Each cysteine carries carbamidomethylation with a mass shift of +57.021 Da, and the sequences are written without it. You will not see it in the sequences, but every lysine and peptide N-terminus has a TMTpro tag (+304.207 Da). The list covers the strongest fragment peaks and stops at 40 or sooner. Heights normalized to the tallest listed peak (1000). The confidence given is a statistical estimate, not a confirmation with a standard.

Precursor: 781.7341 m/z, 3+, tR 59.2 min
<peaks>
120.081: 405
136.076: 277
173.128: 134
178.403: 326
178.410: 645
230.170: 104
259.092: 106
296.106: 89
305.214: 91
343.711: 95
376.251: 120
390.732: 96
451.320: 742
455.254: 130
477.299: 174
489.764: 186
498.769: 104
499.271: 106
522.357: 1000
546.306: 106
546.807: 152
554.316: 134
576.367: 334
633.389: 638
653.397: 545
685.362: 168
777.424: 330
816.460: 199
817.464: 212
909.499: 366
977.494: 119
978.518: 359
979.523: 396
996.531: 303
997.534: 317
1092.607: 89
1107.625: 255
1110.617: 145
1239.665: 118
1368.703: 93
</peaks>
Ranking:
1. ATVGFESLEECYMAK, 99%
Theoretical neutral mass: 2342.1784 Da; Error: +0.9 ppm; Share of listed intensity explained: 62%; Cleavages seen: 10 of 14; From protein: Dihydrolipoyllysine-residue acetyltransferase component of pyruvate dehydrogenase complex, mitochondrial (DLAT, P10515); Protein positions: 133-147; Taxon: Homo sapiens
Labelled peaks: 522.357 y2; 451.320 y1; 633.389 b4; 653.397 y3; 120.081 F immonium; 979.523 b7-18 isotope; 909.499 b6; 978.518 b7-18; 576.367 b3; 997.534 b7 isotope; 996.531 b7; 136.076 Y immonium; 816.460 y4; 477.299 b2; 376.251 b1; 259.092 EE internal; 305.214 cleaved tag

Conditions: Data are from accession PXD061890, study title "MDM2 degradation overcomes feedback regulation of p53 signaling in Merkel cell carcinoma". Material from Homo sapiens was analysed. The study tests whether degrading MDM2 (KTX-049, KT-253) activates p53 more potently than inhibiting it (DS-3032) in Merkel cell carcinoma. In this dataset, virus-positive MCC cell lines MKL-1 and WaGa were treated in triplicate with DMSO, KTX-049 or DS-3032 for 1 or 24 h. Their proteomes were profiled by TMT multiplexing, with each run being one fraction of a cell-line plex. Digestion enzyme: trypsin. MS instrument: Orbitrap Fusion Lumos | fragmentation: HCD.